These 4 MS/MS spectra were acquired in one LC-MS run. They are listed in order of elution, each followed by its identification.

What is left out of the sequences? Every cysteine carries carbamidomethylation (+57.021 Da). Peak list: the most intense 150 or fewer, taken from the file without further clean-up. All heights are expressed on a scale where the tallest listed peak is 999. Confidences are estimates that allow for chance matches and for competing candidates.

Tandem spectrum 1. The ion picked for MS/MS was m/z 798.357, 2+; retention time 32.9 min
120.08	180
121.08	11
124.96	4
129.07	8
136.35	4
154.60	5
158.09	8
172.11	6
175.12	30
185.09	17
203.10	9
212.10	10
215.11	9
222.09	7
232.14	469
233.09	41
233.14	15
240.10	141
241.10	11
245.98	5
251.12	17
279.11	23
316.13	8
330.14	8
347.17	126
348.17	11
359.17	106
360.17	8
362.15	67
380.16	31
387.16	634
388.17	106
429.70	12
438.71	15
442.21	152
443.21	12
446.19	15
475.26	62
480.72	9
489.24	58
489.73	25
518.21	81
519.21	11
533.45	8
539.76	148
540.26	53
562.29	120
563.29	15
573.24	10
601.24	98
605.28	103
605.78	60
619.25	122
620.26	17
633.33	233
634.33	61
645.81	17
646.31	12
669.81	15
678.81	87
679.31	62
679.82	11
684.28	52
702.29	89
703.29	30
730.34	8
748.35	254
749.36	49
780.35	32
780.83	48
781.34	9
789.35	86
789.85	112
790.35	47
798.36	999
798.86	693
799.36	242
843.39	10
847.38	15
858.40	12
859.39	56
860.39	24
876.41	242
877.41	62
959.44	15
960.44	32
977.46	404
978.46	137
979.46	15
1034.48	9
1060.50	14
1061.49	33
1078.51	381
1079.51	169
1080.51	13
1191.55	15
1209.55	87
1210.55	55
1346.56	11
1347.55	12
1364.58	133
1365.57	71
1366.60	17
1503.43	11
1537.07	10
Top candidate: (pyro)-QQFMTTQDASKDGR
ID confidence: very strong
Runners-up: none close
PTMs: cyclisation to pyroglutamate on the N-terminus
Formula: C65H102N20O25S
Measured neutral mass: 1594.699 Da
Explained peaks: 120.08 is Imm-F; 121.08 is Imm-F 13C; 158.09 is y1-NH3; 175.12 is y1; 185.09 is int. TT-H2O; 203.10 is int. TT; 212.10 is a2; 215.11 is y2-NH3; 222.09 is b2-H2O; 232.14 is y2; 233.09 is int. MT; 233.14 is y2 13C; 240.10 is b2; 241.10 is b2 13C; 251.12 is int. FM-CO; 279.11 is int. FM; 330.14 is y3-NH3; 347.17 is y3; 348.17 is y3 13C; 359.17 is a3; 360.17 is a3 13C; 362.15 is int. FMT-H2O; 380.16 is int. FMT; 387.16 is b3; 388.17 is b3 13C; 429.70 is y8-H2O^2; 438.71 is y8^2; 446.19 is int. TTQD; 475.26 is y4; 480.72 is y9-NH3^2; 489.24 is y9^2; 489.73 is y9^2 13C; 518.21 is b4; 519.21 is b4 13C; 539.76 is y10^2; 540.26 is y10^2 13C; 562.29 is y5; 563.29 is y5 13C; 601.24 is b5-H2O; 605.28 is y11^2; 605.78 is y11^2 13C; 619.25 is b5; 620.26 is b5 13C; 633.33 is y6; 634.33 is y6 13C; 669.81 is y12-H2O^2; 678.81 is y12^2; 679.31 is y12^2 13C; 679.82 is y12^2 13C2; 702.29 is b6-H2O; 703.29 is b6-H2O 13C; 730.34 is y7-H2O; 748.35 is y7; 749.36 is y7 13C; 789.35 is p-H2O^2; 789.85 is p-NH3^2; 790.35 is p-NH3^2 13C; 798.36 is p^2; 798.86 is p^2 13C; 799.36 is p^2 13C2; 858.40 is y8-H2O; 859.39 is y8-NH3; 860.39 is y8-NH3 13C; 876.41 is y8; 877.41 is y8 13C; 959.44 is y9-H2O; 960.44 is y9-NH3; 977.46 is y9; 978.46 is y9 13C; 979.46 is y9 13C2; 1060.50 is y10-H2O; 1061.49 is y10-NH3; 1078.51 is y10; 1079.51 is y10 13C; 1080.51 is y10 13C2; 1209.55 is y11; 1210.55 is y11 13C; 1346.56 is b12-H2O; 1347.55 is b12-NH3; 1364.58 is b12

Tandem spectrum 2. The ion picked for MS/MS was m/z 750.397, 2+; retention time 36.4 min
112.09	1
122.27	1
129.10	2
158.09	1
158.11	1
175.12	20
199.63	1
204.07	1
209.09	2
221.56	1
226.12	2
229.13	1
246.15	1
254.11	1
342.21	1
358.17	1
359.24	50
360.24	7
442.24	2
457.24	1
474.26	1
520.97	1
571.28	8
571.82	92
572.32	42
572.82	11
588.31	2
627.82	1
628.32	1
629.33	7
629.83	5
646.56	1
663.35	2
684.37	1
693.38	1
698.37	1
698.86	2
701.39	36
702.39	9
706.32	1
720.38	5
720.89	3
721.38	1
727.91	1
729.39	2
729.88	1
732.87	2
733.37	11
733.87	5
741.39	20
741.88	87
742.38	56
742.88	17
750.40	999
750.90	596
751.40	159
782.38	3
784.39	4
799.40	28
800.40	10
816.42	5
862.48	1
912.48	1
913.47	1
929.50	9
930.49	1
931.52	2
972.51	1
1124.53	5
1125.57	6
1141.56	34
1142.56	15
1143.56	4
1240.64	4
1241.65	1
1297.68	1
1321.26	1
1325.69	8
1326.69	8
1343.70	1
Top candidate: NKDGRLDLNDLAR
ID confidence: very strong
Runners-up: none close
PTMs: none
Formula: C61H106N22O22
Measured neutral mass: 1498.779 Da
Explained peaks: 112.09 is Imm-R-NH3; 158.09 is y1-NH3; 175.12 is y1; 226.12 is b2-NH3; 229.13 is y2-NH3; 246.15 is y2; 342.21 is y3-NH3; 358.17 is b3; 359.24 is y3; 360.24 is y3 13C; 442.24 is int. DGRL; 457.24 is y4-NH3; 474.26 is y4; 571.82 is y10^2; 572.32 is y10^2 13C; 572.82 is y10^2 13C2; 588.31 is y5; 627.82 is b11^2; 629.33 is y11^2; 629.83 is y11^2 13C; 663.35 is b12^2; 684.37 is b6; 693.38 is y12^2; 701.39 is y6; 702.39 is y6 13C; 741.39 is p-H2O^2; 741.88 is p-NH3^2; 742.38 is p-NH3^2 13C; 742.88 is p-NH3^2 13C2; 750.40 is p^2; 750.90 is p^2 13C; 751.40 is p^2 13C2; 782.38 is b7-NH3; 799.40 is b7; 800.40 is b7 13C; 816.42 is y7; 912.48 is b8; 929.50 is y8; 930.49 is y8 13C; 1124.53 is b10-NH3; 1141.56 is b10; 1142.56 is b10 13C; 1143.56 is b10 13C2; 1297.68 is a12; 1325.69 is b12; 1326.69 is b12 13C

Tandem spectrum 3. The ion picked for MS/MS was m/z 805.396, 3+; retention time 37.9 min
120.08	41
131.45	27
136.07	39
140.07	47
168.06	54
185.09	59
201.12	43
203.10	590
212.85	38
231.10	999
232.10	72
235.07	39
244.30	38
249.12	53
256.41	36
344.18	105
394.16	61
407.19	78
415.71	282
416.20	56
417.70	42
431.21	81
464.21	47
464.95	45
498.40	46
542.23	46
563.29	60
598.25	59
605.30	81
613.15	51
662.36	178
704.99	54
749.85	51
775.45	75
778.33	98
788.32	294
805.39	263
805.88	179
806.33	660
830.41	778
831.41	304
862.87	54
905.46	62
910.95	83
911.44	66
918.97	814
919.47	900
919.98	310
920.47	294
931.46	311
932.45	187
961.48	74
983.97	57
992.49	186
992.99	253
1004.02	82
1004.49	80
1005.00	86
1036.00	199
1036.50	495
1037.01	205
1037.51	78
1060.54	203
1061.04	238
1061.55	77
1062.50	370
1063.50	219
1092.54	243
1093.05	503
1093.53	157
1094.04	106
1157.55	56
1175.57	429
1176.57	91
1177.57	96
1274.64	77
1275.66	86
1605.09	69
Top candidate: TELSM(ox)PIQSHVIMTPQSQSAGR
ID confidence: strong
Runners-up: none close
PTMs: oxidation on M5
Formula: C100H168N30O35S2
Measured neutral mass: 2413.166 Da
Explained peaks: 201.12 is int. LS; 203.10 is a2; 231.10 is b2; 232.10 is b2 13C; 235.07 is int. SM(ox); 344.18 is b3; 407.19 is y8-NH3^2; 415.71 is y8^2; 431.21 is b4; 563.29 is int. PIQSH; 605.30 is y6; 662.36 is int. PIQSHV; 830.41 is y8; 831.41 is y8 13C; 918.97 is y17^2; 919.47 is y17^2 13C; 919.98 is y17^2 13C2; 931.46 is y9; 983.97 is y18-NH3^2; 992.49 is y18^2; 992.99 is y18^2 13C; 1036.00 is y19^2; 1060.54 is y20-CH4SO^2; 1061.04 is y20-CH4SO^2 13C; 1062.50 is y10; 1063.50 is y10 13C; 1092.54 is y20^2; 1093.05 is y20^2 13C; 1157.55 is y11-H2O; 1175.57 is y11; 1176.57 is y11 13C; 1177.57 is y11 13C2; 1274.64 is y12

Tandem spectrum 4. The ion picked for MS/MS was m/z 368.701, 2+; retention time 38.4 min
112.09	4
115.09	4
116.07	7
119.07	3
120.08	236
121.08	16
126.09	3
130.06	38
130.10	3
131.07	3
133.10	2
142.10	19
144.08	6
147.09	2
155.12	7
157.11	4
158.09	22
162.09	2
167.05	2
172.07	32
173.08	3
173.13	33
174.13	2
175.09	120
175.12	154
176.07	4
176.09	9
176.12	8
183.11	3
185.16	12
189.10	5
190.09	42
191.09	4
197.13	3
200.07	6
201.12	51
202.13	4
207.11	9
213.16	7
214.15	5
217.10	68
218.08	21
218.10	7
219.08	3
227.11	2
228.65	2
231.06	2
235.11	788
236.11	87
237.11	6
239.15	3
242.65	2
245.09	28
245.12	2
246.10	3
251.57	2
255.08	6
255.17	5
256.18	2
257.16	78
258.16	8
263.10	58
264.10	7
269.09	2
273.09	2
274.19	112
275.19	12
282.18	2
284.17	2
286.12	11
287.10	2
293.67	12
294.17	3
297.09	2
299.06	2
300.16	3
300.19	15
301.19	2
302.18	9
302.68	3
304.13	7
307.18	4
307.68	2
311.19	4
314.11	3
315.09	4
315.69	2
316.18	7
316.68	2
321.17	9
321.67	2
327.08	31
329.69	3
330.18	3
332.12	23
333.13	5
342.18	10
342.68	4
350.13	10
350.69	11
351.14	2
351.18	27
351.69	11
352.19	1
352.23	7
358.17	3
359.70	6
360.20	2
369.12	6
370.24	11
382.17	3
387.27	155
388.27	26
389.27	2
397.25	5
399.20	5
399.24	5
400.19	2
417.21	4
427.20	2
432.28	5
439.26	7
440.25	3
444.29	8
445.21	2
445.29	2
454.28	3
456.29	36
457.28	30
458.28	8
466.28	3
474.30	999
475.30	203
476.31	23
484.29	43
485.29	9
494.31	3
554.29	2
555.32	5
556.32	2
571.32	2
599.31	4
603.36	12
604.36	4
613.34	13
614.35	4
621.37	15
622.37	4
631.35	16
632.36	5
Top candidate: DFSLVR
ID confidence: very strong
Runners-up: none close
PTMs: none
Formula: C33H53N9O10
Measured neutral mass: 735.387 Da
Explained peaks: 112.09 is Imm-R-NH3; 120.08 is Imm-F; 121.08 is Imm-F 13C; 157.11 is y1-H2O; 158.09 is y1-NH3; 173.13 is int. SL-CO; 174.13 is int. SL-CO 13C; 175.12 is y1; 176.12 is y1 13C; 183.11 is int. SL-H2O; 185.16 is int. LV-CO; 201.12 is int. SL; 202.13 is int. SL 13C; 213.16 is int. LV; 228.65 is y4-H2O^2; 235.11 is a2; 236.11 is a2 13C; 237.11 is a2 13C2; 245.09 is b2-H2O; 246.10 is b2-H2O 13C; 256.18 is y2-H2O; 257.16 is y2-NH3; 258.16 is y2-NH3 13C; 263.10 is b2; 264.10 is b2 13C; 274.19 is y2; 275.19 is y2 13C; 282.18 is int. SLV-H2O; 300.19 is int. SLV; 301.19 is int. SLV 13C; 302.18 is y5-H2O^2; 302.68 is y5-H2O^2 13C; 311.19 is y5^2; 332.12 is b3-H2O; 333.13 is b3-H2O 13C; 350.13 is b3; 351.14 is b3 13C; 359.70 is p-H2O^2; 360.20 is p-H2O^2 13C; 387.27 is y3; 388.27 is y3 13C; 389.27 is y3 13C2; 445.21 is b4-H2O; 456.29 is y4-H2O; 457.28 is y4-NH3; 458.28 is y4-NH3 13C; 474.30 is y4; 475.30 is y4 13C; 476.31 is y4 13C2; 603.36 is y5-H2O; 604.36 is y5-H2O 13C; 621.37 is y5; 622.37 is y5 13C

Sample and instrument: The sample material stems from Homo sapiens. Enzyme used for proteolysis: trypsin. Fragment ions were generated by HCD.